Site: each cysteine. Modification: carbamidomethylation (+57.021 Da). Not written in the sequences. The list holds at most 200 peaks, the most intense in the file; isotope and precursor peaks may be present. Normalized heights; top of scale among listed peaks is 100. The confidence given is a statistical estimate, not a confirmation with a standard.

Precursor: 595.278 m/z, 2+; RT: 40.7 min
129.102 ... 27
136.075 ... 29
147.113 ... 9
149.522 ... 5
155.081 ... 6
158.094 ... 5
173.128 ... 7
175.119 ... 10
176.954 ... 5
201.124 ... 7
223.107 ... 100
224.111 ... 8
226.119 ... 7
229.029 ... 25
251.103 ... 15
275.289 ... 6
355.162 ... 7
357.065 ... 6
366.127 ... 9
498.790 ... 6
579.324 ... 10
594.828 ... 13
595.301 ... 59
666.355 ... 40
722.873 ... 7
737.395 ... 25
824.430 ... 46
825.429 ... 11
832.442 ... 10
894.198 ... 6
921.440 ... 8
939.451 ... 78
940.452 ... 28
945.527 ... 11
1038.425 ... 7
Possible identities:
  SYDSASIQYR | almost certain, 99%
Elemental formula: C51H76N14O19 | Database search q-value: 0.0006 | From protein: Gamma-aminobutyric acid receptor subunit beta-1 (GABRB1, P18505) | Position in protein: 396-405 | Protein's organism: Homo sapiens | Cleavage: one end was not made by the enzyme | Residues the ladder does not order: S1-Y2, I7-Y9
Fragment matches: 175.12 is y1, 579.32 is y4, 666.36 is y5, 737.40 is y6, 824.43 is y7, 939.45 is y8, 251.10 is b2, 366.13 is b3, 158.09 is y1-NH3, 921.44 is y8-H2O, 223.11 is a2, 173.13 is internal SI-CO, 201.12 is internal SI, 136.08 is imm. Y, 224.11 is a2 iso1, 825.43 is y7 iso1, 940.45 is y8 iso1

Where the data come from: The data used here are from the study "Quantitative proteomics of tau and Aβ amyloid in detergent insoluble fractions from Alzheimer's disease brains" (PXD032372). Sample from Homo sapiens. Recorded for this sample: material: frontal cortex; clinical group: Alzheimer's disease. Peptides were generated by digestion with trypsin. Spectra from Orbitrap Eclipse, fragmentation method HCD.